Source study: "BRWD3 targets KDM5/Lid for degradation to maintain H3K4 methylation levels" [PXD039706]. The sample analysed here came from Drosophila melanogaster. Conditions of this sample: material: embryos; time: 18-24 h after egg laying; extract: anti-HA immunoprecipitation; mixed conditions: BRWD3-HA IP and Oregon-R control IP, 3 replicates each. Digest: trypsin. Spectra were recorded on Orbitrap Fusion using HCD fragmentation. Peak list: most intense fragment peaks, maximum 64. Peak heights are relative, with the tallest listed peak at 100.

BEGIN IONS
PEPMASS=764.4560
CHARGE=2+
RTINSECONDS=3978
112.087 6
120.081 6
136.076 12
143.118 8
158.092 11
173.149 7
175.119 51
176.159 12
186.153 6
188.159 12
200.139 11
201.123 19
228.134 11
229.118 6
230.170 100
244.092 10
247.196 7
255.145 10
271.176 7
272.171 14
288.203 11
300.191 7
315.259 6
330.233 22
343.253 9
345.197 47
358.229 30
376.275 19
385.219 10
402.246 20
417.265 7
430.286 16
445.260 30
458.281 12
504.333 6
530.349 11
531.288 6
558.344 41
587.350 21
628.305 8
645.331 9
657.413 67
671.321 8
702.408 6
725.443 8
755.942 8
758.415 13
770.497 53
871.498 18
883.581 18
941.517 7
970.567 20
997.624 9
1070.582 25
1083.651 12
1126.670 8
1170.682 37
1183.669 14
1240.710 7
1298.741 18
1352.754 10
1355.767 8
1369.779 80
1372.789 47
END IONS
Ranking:
- (tmt)-QSLVILNENIR: 0.99
Modifications: a TMT 6/10/11-plex tag on the N-terminus | Chemical formula: C64[13C]4H119N18[15N]O20 | Calculated mass: 1526.8983 Da | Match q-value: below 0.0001 | Protein: Pinin, isoform B (Pnn, A8JQW3) | Location: 22-32 | Protein's organism: Drosophila melanogaster | Observed mass: 1526.897 Da
Identified fragments:
y1 175.12
y2 288.20
y3 402.25
y4 531.29
y5 645.33
y6 758.42
y7 871.50
y8 970.57
y9 1083.65
y10 1170.68
b1 358.23
b2 445.26
b3 558.34
b4 657.41
b5 770.50
b6 883.58
b7 997.62
b8 1126.67
b9 1240.71
y1-NH3 158.09
y2-NH3 271.18
y3-NH3 385.22
y5-NH3 628.31
a1 330.23
a2 417.27
a3 530.35
prec-NH3 2+ 755.94
internal-LN-CO 200.14
internal-SL 201.12
internal-LN 228.13
internal-NE 244.09
internal-SLV 300.19
immonium R-NH3 112.09
intact tag 230.17